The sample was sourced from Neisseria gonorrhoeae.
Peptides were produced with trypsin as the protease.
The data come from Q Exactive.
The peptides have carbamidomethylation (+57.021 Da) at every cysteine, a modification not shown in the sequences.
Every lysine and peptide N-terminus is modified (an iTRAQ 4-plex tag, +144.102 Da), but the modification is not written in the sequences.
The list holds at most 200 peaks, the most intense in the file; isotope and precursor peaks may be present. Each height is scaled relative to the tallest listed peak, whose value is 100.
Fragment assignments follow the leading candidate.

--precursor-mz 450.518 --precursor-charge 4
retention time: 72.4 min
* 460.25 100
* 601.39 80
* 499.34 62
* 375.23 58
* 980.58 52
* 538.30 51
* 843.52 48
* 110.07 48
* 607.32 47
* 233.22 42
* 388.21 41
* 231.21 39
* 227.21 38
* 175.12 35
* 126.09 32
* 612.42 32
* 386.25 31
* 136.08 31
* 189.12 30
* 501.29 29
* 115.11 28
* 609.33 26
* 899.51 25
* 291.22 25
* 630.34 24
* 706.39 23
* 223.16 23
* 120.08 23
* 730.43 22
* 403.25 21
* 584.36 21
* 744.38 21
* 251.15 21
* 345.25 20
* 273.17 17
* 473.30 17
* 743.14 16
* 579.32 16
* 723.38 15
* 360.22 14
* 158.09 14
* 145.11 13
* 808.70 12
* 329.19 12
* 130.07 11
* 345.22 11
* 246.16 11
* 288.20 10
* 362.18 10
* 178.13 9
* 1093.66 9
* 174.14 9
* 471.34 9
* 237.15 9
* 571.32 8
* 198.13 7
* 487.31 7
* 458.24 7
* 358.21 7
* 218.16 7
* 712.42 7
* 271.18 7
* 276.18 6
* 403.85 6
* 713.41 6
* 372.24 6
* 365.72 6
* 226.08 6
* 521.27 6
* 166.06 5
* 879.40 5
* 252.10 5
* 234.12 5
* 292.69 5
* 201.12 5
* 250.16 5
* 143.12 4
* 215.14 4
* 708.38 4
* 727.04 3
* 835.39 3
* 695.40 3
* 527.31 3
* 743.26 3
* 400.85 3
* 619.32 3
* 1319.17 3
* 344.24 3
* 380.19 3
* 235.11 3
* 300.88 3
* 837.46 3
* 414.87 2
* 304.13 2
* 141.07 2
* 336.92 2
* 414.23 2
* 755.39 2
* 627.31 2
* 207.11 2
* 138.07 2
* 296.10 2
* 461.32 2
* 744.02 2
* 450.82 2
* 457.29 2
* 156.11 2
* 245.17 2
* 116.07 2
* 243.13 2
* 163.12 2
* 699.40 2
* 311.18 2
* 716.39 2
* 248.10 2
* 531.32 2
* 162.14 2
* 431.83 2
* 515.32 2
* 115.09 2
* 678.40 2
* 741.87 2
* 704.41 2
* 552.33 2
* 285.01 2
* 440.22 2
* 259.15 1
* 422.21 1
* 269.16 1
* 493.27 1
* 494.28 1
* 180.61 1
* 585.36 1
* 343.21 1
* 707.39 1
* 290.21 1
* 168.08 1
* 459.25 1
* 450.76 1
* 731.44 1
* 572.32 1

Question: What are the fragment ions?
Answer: y(1) +K 291.22; y(4) +PGR 601.39; y(5) +E 730.43; y(5)^2+ 365.72; y(6) +I 843.52; y(7) +H 980.58; y(8) +L 1093.66; b(1) +T 246.16; b(2) +V 345.22; b(3) +D 460.25; b(4) +F 607.32; b(5) +V 706.39; y(3)-NH3 487.31; y(4)-NH3 584.36; y(4)-NH3^2+ 292.69; y(5)-H2O 712.42; y(5)-NH3 713.41; a(1) 218.16; a(5) 678.40; int. PGR 311.18; int. HIE-H2O 362.18; int. HIE 380.19; imm H 110.07; imm F 120.08; cleaved tag 145.11; reporter 115.11; y(4)-NH3 iso1 585.36; b(5) iso1 707.39; y(5) iso1 731.44

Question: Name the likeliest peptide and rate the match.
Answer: TVDFVLHIEPGRK
Posterior probability: 99%

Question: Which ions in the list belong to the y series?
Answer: y1, y4, y5, y6, y7 and y8.

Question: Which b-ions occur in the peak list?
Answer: b1, b2, b3, b4 and b5.

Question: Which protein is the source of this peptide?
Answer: Outer membrane protein assembly factor BamA (bamA, A0A6L2UI29), residues 334 to 346 (not unique: other genes encoding it, 2).